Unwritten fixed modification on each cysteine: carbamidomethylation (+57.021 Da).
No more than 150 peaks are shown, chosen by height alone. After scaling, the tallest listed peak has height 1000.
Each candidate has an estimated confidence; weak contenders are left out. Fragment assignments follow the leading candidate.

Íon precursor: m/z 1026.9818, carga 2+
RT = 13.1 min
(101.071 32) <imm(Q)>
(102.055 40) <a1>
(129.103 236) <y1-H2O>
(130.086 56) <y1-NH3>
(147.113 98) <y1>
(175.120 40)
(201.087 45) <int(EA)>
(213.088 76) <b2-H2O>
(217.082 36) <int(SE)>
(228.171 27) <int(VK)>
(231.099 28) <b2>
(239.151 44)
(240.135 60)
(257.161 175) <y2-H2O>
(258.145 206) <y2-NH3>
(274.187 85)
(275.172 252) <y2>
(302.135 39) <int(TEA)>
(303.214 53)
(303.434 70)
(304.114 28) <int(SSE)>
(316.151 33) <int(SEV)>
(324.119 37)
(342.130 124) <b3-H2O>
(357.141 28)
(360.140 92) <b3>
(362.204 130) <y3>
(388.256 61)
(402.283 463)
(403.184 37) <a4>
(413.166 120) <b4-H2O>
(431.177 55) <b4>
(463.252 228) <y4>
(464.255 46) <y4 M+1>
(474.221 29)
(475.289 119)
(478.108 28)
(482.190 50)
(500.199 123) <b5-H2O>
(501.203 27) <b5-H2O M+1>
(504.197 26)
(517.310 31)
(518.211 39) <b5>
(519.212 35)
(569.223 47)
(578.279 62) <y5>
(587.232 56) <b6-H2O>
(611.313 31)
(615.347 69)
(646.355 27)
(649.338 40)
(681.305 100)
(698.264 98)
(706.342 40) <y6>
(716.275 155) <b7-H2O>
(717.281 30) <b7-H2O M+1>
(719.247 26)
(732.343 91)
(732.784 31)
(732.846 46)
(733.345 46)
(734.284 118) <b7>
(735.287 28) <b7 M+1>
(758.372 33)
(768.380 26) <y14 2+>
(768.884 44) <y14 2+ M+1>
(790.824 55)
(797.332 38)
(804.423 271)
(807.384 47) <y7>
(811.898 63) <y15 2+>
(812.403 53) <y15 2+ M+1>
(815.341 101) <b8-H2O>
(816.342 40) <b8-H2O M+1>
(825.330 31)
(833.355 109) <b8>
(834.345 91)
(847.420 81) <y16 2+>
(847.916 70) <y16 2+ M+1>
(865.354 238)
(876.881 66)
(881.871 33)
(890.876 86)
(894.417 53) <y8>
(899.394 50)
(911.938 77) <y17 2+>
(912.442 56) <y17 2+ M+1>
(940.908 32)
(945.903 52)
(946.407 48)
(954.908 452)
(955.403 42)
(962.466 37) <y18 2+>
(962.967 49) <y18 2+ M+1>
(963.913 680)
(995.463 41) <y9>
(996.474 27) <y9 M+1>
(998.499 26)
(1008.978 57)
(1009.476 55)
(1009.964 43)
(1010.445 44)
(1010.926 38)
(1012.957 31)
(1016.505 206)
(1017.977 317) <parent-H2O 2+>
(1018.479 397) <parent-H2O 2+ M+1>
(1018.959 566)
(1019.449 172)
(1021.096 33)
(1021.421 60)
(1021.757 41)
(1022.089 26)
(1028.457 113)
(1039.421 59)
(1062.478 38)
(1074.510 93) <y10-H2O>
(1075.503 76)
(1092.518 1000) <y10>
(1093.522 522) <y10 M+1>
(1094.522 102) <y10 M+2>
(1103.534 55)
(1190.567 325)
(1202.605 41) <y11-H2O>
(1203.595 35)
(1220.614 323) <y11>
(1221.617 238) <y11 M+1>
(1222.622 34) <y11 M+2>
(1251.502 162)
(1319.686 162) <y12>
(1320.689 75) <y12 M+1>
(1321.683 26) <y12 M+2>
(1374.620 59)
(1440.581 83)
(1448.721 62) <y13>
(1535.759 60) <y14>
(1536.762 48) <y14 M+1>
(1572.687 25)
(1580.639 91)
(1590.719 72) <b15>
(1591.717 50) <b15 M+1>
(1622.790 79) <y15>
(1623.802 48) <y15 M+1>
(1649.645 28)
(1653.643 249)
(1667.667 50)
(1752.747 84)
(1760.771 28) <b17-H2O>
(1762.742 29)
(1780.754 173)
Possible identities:
  ETEASSEVKPTSTQDTSQK - 99%
PTMs: none
Chemical formula: C82H137N23O38
Calculated mass: 2051.9495 Da
Matched intensity: 51%
Backbone bonds with an ion: 18 of 18

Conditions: The proteins were cleaved with trypsin. Analysis was carried out on Q Exactive HF-X.